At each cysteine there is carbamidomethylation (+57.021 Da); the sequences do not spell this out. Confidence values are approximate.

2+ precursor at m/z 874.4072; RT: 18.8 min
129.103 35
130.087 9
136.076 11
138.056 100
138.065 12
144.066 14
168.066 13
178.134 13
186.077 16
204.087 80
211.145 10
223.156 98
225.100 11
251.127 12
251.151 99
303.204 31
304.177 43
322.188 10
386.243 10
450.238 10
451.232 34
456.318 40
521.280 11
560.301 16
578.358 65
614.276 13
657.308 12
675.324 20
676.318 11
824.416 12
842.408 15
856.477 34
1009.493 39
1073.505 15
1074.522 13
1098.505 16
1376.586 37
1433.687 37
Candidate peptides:
- HLAEHSPYYEAM[Oxidation]K[Formyl]K [90%]
PTMs: oxidation on M12 and formylation on K13
Chemical formula: C78H114N20O24S
Monoisotopic mass: 1746.8036 Da
Intensity explained: 45%
Bond coverage: 8 of 13
Species: Homo sapiens
Fragment ions:
129.103 35 y1-H2O
130.087 9 y1-NH3
136.076 11 imm Y
138.056 100 none
138.065 12 none
144.066 14 none
168.066 13 none
178.134 13 none
186.077 16 none
204.087 80 none
211.145 10 none
223.156 98 a2
225.100 11 none
251.127 12 none
251.151 99 b2
303.204 31 y2
304.177 43 b3-H2O
322.188 10 b3
386.243 10 y3-CH4SO
450.238 10 y3
451.232 34 b4
456.318 40 none
521.280 11 y4
560.301 16 none
578.358 65 none
614.276 13 b10^2
657.308 12 b6-H2O
675.324 20 b6
676.318 11 none
824.416 12 none
842.408 15 parent-CH4SO^2
856.477 34 none
1009.493 39 none
1073.505 15 y8
1074.522 13 none
1098.505 16 b9
1376.586 37 none
1433.687 37 none

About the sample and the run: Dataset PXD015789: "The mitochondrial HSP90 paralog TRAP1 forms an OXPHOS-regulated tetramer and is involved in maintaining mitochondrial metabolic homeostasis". The sample was taken from Homo sapiens. Sample conditions: strain: HEK293T; material: mitochondrial lysate pull-down; treatment: bait: TRAP1 ΔStrap (hyperactive ATPase). Enzyme: trypsin. Fragmentation by HCD; spectra measured on Q Exactive.